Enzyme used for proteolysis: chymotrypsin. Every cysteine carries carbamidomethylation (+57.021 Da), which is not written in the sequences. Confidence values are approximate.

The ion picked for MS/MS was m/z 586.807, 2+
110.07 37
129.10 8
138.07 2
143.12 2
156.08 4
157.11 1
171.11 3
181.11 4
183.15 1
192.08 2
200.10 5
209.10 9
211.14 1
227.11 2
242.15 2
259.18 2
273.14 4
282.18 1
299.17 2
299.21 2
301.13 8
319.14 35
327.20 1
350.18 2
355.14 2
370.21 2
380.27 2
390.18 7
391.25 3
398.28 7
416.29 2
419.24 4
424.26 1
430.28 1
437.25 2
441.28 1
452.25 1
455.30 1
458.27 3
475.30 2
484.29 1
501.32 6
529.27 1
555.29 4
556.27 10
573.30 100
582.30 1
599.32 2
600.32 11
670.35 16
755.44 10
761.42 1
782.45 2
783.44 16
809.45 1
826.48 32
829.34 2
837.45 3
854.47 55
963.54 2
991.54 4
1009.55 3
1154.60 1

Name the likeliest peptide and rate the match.
RSTLDPLAHY
Conf.: very high, 99%

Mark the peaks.
110.07 = imm(H) | 181.11 = int AH-CO | 183.15 = int PL-CO | 209.10 = int AH | 211.14 = int PL | 227.11 = b2-NH3 | 282.18 = int PLA | 301.13 = y2-H2O | 319.14 = y2 | 390.18 = y3 | 419.24 = int PLAH | 430.28 = a4 | 458.27 = b4 | 555.29 = b5-H2O | 556.27 = b5-NH3 | 573.30 = b5 | 600.32 = y5 | 670.35 = b6 | 755.44 = a7 | 783.44 = b7 | 826.48 = a8 | 837.45 = b8-NH3 | 854.47 = b8 | 963.54 = a9 | 991.54 = b9

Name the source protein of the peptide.
Fcf2 pre-rRNA processing C-terminal domain-containing protein (CELE_Y49F6B.2, Q9N4U1), residues 150 to 159.